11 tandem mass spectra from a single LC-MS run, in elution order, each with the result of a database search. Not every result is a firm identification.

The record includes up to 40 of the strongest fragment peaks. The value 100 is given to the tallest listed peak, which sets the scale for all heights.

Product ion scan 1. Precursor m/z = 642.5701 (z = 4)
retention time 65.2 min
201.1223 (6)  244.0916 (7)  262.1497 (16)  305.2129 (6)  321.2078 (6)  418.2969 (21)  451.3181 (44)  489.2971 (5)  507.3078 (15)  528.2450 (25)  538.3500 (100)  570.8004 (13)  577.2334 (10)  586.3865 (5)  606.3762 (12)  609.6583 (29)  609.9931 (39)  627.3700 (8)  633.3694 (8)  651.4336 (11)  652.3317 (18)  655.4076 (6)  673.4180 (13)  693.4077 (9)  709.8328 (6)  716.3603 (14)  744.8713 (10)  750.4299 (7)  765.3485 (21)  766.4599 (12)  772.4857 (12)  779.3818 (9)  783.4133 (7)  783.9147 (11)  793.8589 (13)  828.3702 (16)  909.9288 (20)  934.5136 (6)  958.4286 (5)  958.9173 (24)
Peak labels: 451.3181 is y1 | 538.3500 is y2 | 651.4336 is y3 | 766.4599 is y4 | 507.3078 is b2 | 606.3762 is b3 | 693.4077 is b4 | 750.4299 is b5 | 934.5136 is b7 | 765.3485 is b11(2+) | 793.8589 is b12(2+) | 958.9173 is b15(2+) | 489.2971 is b2-H2O | 570.8004 is b9-H3PO4(2+) | 652.3317 is b10-H3PO4(2+) | 716.3603 is b11-H3PO4(2+) | 744.8713 is b12-H3PO4(2+) | 828.3702 is b13-H2O(2+) | 909.9288 is b15-H3PO4(2+) | 201.1223 is internal TV | 244.0916 is internal QD | 305.2129 is whole tag
What it could be: {"[TMTpro]-TTVSGPSHS[Phospho]YQGSQDLSK[TMTpro]": 0.90, "[TMTpro]-TTVSGPS[Phospho]HSYQGSQDLSK[TMTpro]": 0.05}
Too few site-determining ions to place the modification firmly.
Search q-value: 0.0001

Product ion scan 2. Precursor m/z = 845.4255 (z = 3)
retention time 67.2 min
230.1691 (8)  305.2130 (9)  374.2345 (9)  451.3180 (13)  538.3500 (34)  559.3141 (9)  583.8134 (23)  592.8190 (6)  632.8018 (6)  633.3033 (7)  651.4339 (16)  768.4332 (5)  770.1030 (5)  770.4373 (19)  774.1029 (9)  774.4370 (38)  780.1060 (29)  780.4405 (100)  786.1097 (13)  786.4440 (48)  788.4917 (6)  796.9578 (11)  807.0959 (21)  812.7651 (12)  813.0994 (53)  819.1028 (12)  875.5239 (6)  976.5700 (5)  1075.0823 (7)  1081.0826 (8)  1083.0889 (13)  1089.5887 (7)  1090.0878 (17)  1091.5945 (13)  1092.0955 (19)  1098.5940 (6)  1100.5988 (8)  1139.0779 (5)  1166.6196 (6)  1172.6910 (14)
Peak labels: 451.3180 is y1 | 538.3500 is y2 | 651.4339 is y3 | 788.4917 is y4 | 875.5239 is y5 | 976.5700 is y6 | 1172.6910 is y8 | 559.3141 is b3-H3PO4 | 632.8018 is b9-H3PO4(2+) | 812.7651 is parent-H3PO4(3+) | 305.2130 is whole tag | 633.3033 is b9-H3PO4(2+) iso1
What it could be: {"[TMTpro]-S[Phospho]ANPTRPSS[Phospho]PVTSHISK[TMTpro]": 0.65, "[TMTpro]-S[Phospho]ANPT[Phospho]RPSSPVTSHISK[TMTpro]": 0.15, "[TMTpro]-S[Phospho]ANPTRPS[Phospho]SPVTSHISK[TMTpro]": 0.15}
Too few site-determining ions to place the modification firmly.

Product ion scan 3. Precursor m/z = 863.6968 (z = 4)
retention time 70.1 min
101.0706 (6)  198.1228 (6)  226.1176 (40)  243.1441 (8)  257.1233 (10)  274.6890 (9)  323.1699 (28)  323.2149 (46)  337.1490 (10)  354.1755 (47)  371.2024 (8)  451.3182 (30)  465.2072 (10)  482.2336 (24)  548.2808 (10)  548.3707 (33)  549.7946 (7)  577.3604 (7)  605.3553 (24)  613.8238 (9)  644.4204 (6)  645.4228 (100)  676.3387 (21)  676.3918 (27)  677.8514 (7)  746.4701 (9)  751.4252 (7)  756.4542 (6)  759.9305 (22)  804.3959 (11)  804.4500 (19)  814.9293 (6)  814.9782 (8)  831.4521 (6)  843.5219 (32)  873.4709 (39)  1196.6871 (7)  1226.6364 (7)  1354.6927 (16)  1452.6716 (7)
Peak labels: 451.3182 is y1 | 548.3707 is y2 | 274.6890 is y2(2+) | 645.4228 is y3 | 323.2149 is y3(2+) | 746.4701 is y4 | 843.5219 is y5 | 1196.6871 is y8 | 759.9305 is y11(2+) | 605.3553 is b4 | 676.3918 is b5 | 804.4500 is b6 | 1452.6716 is b11 | 873.4709 is b7-H3PO4 | 1226.6364 is b10-H3PO4 | 1354.6927 is b11-H3PO4 | 577.3604 is a4 | 198.1228 is internal PQ-CO | 226.1176 is internal PQ | 257.1233 is internal QQ | 323.1699 is internal QPP | 354.1755 is internal PQQ | 482.2336 is internal PQQQ | 548.2808 is internal PPQPQ | 676.3387 is internal PQQQPP | 101.0706 is Imm-Q
What it could be: {"[TMTpro]-GSGVAQS[Phospho]PQQQPQQQPPQPQQPTPPK[TMTpro]": 0.98}
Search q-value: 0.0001

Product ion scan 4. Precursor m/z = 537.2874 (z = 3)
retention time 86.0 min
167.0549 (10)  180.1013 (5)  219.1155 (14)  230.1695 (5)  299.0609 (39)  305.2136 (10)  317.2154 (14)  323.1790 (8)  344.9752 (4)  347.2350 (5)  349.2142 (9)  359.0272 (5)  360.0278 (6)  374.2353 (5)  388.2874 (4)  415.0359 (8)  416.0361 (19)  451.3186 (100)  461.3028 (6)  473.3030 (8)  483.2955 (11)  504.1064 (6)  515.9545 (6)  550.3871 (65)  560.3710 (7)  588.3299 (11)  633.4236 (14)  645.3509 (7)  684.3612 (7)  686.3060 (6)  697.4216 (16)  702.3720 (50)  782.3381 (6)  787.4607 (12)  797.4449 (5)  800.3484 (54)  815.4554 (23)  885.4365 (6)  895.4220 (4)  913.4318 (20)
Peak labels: 451.3186 is y1 | 550.3871 is y2 | 697.4216 is y3 | 349.2142 is y3(2+) | 686.3060 is b3 | 800.3484 is b5 | 913.4318 is b6 | 633.4236 is y3-CH4SO | 317.2154 is y3-CH4SO(2+) | 473.3030 is b2-H3PO4 | 588.3299 is b3-H3PO4 | 645.3509 is b4-H3PO4 | 702.3720 is b5-H3PO4 | 782.3381 is b5-H2O | 815.4554 is b6-H3PO4 | 895.4220 is b6-H2O | 885.4365 is a6 | 515.9545 is parent-CH4SO(3+) | 305.2136 is whole tag
What it could be: {"[TMTpro]-S[Phospho]VDGGLM[Oxidation]VK[TMTpro]": 0.98}
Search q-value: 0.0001

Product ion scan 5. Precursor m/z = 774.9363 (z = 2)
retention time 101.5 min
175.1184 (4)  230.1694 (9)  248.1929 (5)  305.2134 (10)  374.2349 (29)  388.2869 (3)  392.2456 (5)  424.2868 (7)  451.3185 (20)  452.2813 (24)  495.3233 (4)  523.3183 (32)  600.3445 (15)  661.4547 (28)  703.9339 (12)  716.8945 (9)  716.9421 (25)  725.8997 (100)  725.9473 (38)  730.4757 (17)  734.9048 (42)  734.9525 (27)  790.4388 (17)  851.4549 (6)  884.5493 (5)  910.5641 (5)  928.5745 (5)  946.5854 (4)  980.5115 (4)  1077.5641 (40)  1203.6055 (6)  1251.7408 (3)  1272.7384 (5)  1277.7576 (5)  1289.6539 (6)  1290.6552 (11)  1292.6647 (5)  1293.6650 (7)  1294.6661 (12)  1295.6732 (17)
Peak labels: 451.3185 is y1 | 661.4547 is y3 | 452.2813 is b1 | 523.3183 is b2 | 730.4757 is y4-H3PO4 | 928.5745 is y6-H3PO4 | 790.4388 is b5-H3PO4 | 424.2868 is a1 | 495.3233 is a2 | 725.9473 is parent-H3PO4(2+) | 305.2134 is whole tag
What it could be: {"[TMTpro]-FAPTS[Phospho]PLK[TMTpro]": 0.95}

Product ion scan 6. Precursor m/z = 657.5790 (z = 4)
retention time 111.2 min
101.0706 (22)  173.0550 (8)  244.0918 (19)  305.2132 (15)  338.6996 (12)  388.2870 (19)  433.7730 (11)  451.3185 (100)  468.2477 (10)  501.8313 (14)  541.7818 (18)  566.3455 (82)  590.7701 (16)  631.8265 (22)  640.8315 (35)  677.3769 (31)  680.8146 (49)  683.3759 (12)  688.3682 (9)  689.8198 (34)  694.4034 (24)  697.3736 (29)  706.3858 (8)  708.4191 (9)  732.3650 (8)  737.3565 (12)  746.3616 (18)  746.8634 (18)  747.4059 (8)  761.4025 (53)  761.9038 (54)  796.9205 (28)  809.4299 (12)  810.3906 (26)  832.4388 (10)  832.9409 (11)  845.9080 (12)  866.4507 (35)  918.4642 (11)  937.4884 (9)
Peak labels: 451.3185 is y1 | 566.3455 is y2 | 694.4034 is y3 | 809.4299 is y4 | 866.4507 is y5 | 937.4884 is y6 | 590.7701 is b6(2+) | 689.8198 is b8(2+) | 746.3616 is b9(2+) | 810.3906 is b10(2+) | 845.9080 is b11(2+) | 677.3769 is y3-NH3 | 338.6996 is y3-H2O(2+) | 468.2477 is b5-H3PO4(2+) | 541.7818 is b6-H3PO4(2+) | 640.8315 is b8-H3PO4(2+) | 680.8146 is b8-H2O(2+) | 697.3736 is b9-H3PO4(2+) | 737.3565 is b9-H2O(2+) | 761.4025 is b10-H3PO4(2+) | 796.9205 is b11-H3PO4(2+) | 832.4388 is b12-H3PO4(2+) | 918.4642 is b14-H3PO4(2+) | 173.0550 is internal GD | 244.0918 is internal DQ | 101.0706 is Imm-Q | 305.2132 is whole tag | 746.8634 is b9(2+) iso1 | 761.9038 is b10-H3PO4(2+) iso1 | 832.9409 is b12-H3PO4(2+) iso1
What it could be: {"[TMTpro]-FS[Phospho]REEFPTLQAAGDQDK[TMTpro]": 0.90}
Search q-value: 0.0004

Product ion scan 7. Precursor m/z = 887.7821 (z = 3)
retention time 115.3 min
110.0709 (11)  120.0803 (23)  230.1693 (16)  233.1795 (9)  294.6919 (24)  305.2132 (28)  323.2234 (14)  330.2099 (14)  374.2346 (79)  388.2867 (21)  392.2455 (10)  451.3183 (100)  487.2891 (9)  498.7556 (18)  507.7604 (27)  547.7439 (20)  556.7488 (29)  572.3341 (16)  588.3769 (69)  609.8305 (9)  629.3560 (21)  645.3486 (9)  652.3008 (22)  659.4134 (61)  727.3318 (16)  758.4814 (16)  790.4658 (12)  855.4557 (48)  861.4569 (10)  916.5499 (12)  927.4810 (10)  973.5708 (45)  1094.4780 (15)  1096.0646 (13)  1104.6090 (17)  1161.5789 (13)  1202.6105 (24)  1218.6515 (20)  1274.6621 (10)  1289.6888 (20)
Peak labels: 451.3183 is y1 | 588.3769 is y2 | 294.6919 is y2(2+) | 659.4134 is y3 | 330.2099 is y3(2+) | 758.4814 is y4 | 916.5499 is y6 | 973.5708 is y7 | 487.2891 is y7(2+) | 1104.6090 is y8 | 1218.6515 is y9 | 609.8305 is y9(2+) | 1289.6888 is y10 | 645.3486 is y10(2+) | 727.3318 is b4 | 572.3341 is b3-H3PO4 | 652.3008 is b3-H2O | 629.3560 is b4-H3PO4 | 927.4810 is b7-H3PO4 | 1094.4780 is b8-H2O | 1161.5789 is b9-H3PO4 | 1274.6621 is b10-H3PO4 | 110.0709 is Imm-H | 120.0803 is Imm-F | 305.2132 is whole tag
What it could be: {"[TMTpro]-S[Phospho]PTGPSNSFLANMGGTVAHK[TMTpro]": 0.90, "[TMTpro]-SPT[Phospho]GPSNSFLANMGGTVAHK[TMTpro]": 0.05}
Too few site-determining ions to place the modification firmly.
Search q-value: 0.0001

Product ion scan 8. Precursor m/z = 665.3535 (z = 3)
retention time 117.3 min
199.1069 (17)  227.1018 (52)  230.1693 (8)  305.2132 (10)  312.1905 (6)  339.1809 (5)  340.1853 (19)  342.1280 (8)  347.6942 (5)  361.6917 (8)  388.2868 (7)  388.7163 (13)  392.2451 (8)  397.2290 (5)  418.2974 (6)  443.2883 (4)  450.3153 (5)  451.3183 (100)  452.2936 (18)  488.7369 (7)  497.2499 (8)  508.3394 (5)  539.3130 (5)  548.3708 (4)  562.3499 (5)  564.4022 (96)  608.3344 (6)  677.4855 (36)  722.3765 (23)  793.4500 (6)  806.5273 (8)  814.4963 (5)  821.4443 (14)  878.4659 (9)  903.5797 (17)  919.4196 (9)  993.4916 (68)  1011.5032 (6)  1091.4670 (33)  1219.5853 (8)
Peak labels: 451.3183 is y1 | 564.4022 is y2 | 677.4855 is y3 | 806.5273 is y4 | 903.5797 is y5 | 452.2936 is y5(2+) | 392.2451 is b1 | 539.3130 is b2 | 919.4196 is b5 | 1091.4670 is b7 | 443.2883 is y5-H2O(2+) | 608.3344 is b3-H3PO4 | 722.3765 is b4-H3PO4 | 821.4443 is b5-H3PO4 | 878.4659 is b6-H3PO4 | 993.4916 is b7-H3PO4 | 1219.5853 is b9-H3PO4 | 199.1069 is internal PE-CO | 227.1018 is internal PE | 340.1853 is internal PEI | 342.1280 is internal DPE | 305.2132 is whole tag
What it could be: {"[TMTpro]-SFS[Phospho]NVGDPEIIK[TMTpro]": 0.98}
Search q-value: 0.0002

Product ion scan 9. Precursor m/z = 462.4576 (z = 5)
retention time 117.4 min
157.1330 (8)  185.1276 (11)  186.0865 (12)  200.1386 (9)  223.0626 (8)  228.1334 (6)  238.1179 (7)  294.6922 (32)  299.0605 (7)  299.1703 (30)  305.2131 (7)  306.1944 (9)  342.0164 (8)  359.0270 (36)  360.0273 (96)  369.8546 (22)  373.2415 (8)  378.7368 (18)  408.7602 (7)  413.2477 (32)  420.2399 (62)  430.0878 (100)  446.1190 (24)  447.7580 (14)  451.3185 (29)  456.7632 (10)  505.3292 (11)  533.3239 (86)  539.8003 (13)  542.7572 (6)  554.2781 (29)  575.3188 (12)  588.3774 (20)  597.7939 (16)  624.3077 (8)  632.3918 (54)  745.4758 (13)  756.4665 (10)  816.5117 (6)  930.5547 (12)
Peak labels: 451.3185 is y1 | 588.3774 is y2 | 294.6922 is y2(2+) | 756.4665 is y4 | 378.7368 is y4(2+) | 554.2781 is y7(2+) | 369.8546 is y7(3+) | 597.7939 is y8(2+) | 420.2399 is b1 | 533.3239 is b2 | 632.3918 is b3 | 745.4758 is b4 | 816.5117 is b5 | 930.5547 is b6 | 413.2477 is y5-H3PO4(2+) | 456.7632 is y6-H3PO4(2+) | 624.3077 is y9-H2O(2+) | 505.3292 is a2 | 157.1330 is internal LA-CO | 185.1276 is internal LA | 186.0865 is internal AN | 200.1386 is internal NL-CO | 228.1334 is internal NL | 299.1703 is internal LAN | 305.2131 is whole tag
What it could be: {"[TMTpro]-DLVLANLASPSS[Phospho]PAHK[TMTpro]": 0.98}

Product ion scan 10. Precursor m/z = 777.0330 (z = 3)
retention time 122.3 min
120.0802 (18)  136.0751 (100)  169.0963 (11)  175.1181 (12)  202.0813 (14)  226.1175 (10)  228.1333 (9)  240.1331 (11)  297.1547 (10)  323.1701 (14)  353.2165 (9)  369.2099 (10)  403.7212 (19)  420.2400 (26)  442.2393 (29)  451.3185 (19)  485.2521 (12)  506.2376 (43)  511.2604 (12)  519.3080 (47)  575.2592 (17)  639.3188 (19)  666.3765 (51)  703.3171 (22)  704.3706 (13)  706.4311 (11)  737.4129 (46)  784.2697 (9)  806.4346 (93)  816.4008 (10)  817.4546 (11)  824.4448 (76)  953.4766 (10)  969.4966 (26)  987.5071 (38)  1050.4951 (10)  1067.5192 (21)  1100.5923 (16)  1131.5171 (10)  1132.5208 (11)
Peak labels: 175.1181 is y1 | 506.2376 is y4 | 420.2400 is b1 | 519.3080 is b2 | 666.3765 is b3 | 737.4129 is b4 | 824.4448 is b5 | 987.5071 is b6 | 1100.5923 is b7 | 442.2393 is y4-CH4SO | 575.2592 is y5-H3PO4 | 703.3171 is y6-H3PO4 | 784.2697 is y6-NH3 | 816.4008 is y7-H3PO4 | 1131.5171 is y10-H3PO4 | 806.4346 is b5-H2O | 969.4966 is b6-H2O | 202.0813 is internal NS | 228.1333 is internal LN | 120.0802 is Imm-F | 136.0751 is Imm-Y | 1132.5208 is y10-H3PO4 iso1
What it could be: {"[TMTpro]-DVFASYLNSNIQS[Phospho]PSM[Oxidation]R": 0.98}
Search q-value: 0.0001

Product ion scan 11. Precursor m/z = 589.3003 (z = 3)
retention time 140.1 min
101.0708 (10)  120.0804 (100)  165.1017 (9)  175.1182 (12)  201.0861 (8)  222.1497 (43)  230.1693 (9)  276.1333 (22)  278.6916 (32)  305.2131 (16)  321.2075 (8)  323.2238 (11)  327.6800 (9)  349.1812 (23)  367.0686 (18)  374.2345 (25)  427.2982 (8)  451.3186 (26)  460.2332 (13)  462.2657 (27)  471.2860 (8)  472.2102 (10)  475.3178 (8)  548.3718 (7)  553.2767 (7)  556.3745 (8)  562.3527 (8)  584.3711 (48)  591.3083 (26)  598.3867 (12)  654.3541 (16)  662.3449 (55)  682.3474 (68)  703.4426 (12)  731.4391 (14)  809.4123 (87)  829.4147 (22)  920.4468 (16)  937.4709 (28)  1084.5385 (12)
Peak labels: 175.1182 is y1 | 349.1812 is y3 | 462.2657 is y4 | 591.3083 is y5 | 662.3449 is y6 | 809.4123 is y7 | 937.4709 is y8 | 1084.5385 is y9 | 472.2102 is b1 | 682.3474 is b3 | 829.4147 is b4 | 920.4468 is y8-NH3 | 460.2332 is y8-H2O(2+) | 471.2860 is b2-H3PO4 | 584.3711 is b3-H3PO4 | 731.4391 is b4-H3PO4 | 654.3541 is a3 | 201.0861 is internal AE | 276.1333 is internal FQ | 101.0708 is Imm-Q | 120.0804 is Imm-F | 305.2131 is whole tag
What it could be: {"[TMTpro]-S[Phospho]PLFQFAEISSR": 0.99}
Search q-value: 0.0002

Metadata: Proteolytic enzyme: trypsin. Fragmentation used: HCD.